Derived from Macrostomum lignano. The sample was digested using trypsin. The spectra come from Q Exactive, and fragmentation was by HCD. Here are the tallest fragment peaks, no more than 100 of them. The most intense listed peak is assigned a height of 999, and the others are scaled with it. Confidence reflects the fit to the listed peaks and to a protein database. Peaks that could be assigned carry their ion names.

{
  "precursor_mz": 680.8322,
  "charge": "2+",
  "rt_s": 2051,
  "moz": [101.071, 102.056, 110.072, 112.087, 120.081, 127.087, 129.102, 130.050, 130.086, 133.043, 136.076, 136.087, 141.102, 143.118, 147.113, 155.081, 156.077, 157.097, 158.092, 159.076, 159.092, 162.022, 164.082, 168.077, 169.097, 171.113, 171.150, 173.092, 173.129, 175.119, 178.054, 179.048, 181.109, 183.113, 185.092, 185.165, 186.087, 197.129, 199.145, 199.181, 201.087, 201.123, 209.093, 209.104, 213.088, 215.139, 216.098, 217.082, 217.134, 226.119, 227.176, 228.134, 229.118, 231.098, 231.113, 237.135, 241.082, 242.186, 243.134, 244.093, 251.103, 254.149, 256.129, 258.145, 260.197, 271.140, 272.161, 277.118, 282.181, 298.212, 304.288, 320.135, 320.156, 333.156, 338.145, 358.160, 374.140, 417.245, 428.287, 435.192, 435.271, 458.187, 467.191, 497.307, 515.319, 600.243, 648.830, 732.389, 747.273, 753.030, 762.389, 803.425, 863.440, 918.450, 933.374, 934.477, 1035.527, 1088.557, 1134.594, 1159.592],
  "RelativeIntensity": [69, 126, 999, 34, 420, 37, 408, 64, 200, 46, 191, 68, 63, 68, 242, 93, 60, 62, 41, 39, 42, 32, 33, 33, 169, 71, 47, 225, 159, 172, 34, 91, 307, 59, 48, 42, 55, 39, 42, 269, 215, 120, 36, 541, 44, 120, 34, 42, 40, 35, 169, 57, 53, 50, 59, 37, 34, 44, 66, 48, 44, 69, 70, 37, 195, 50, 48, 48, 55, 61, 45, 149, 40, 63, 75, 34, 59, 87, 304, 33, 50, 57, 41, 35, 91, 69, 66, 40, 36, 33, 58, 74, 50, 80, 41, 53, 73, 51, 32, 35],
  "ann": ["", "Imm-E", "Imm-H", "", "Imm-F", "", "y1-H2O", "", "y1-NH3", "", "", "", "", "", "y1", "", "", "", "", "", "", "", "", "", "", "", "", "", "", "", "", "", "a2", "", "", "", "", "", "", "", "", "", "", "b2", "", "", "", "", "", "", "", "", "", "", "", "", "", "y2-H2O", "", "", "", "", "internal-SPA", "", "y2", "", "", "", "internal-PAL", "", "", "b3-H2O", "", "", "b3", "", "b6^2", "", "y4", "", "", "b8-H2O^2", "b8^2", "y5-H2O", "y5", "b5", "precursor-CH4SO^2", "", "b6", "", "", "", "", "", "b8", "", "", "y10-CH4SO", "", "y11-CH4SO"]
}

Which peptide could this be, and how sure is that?
1. HAEFDM[Oxidation]VSPALK | 99%

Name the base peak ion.
Peak m/z 110.072 -> Imm-H: the immonium ion of histidine.

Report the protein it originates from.
VWFD domain-containing protein (A0A1I8H5S9), residues 2049 to 2060; the same sequence is also encoded elsewhere (other genes: 3).

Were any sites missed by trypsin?
Zero.

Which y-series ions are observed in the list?
y1, y2, y4 and y5.